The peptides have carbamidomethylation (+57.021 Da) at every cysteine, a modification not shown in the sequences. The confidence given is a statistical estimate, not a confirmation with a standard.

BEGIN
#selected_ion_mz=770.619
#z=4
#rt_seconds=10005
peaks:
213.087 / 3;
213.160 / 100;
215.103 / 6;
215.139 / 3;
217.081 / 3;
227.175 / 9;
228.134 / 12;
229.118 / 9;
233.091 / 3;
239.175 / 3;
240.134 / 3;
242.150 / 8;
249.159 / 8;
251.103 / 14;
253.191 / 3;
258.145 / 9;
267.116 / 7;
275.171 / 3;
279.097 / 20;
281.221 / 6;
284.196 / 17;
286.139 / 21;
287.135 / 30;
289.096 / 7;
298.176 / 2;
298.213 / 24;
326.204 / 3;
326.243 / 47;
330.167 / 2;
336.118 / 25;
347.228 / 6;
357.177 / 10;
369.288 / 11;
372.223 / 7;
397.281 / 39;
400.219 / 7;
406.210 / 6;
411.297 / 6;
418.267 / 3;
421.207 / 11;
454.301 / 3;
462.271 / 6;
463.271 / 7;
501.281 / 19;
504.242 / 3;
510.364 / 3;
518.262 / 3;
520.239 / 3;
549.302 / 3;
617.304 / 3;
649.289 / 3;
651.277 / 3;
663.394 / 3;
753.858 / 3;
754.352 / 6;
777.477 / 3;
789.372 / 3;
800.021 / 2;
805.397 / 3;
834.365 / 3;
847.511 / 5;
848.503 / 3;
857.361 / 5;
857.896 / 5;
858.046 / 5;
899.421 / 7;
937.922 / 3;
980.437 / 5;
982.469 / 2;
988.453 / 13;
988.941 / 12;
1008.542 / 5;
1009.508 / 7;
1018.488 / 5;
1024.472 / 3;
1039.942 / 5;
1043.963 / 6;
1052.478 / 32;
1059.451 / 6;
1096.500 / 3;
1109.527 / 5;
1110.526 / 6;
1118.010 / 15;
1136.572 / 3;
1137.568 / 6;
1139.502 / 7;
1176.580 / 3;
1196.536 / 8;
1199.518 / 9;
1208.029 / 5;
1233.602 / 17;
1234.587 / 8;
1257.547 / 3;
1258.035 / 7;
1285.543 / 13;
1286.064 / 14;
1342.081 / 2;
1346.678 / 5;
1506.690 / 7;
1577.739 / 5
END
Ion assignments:
y2 +QK 275.171
y3 +M 406.210
y5 +NE 649.289
y6 +R 805.397
y10 1176.580
y11 +G 1233.602
y11++ 617.304
y12 +I 1346.678
y13 +C 1506.690
y13++ 753.858
y14 +A 1577.739
y14++ 789.372
y15++ +H 857.896
y16++ +C 937.922
y17++ +T 988.453
y19++ +GA 1052.478
y20++ +M 1118.010
y21++ +Y 1199.518
y21+++ 800.021
y23++ +GD 1285.543
y23+++ 857.361
y24++ +L 1342.081
b2 +VI 213.160
b3 +L 326.243
b4 +A 397.281
b5 +L 510.364
y2-NH3 258.145
y19-NH3++ 1043.963
a4 369.288
internal-IL 227.175
internal-IGG 228.134
internal-ALG 242.150
internal-DY-CO 251.103
internal-DY 279.097
internal-LGD 286.139
internal-ILA 298.213
internal-GDY 336.118
internal-ALGD 357.177
internal-ILAL 411.297
First choice: VILALGDYMGATCHACIGGTNVRNEMQK 99%
Modified residues: only the fixed ones
Theoretical neutral mass: 3078.4508 Da
Bonds covered: 19 of 27
Precursor neutral mass: 3078.447 Da
Order not fixed by the main ion series: V1-I2, G6-D7, G10-A11, G19-V22, N24-E25, Q27-K28

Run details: The sample was sourced from Homo sapiens. Recorded for this sample: material: cell line; strain: OVKATE. Proteins were subjected to digestion with trypsin. Dissociation method: HCD.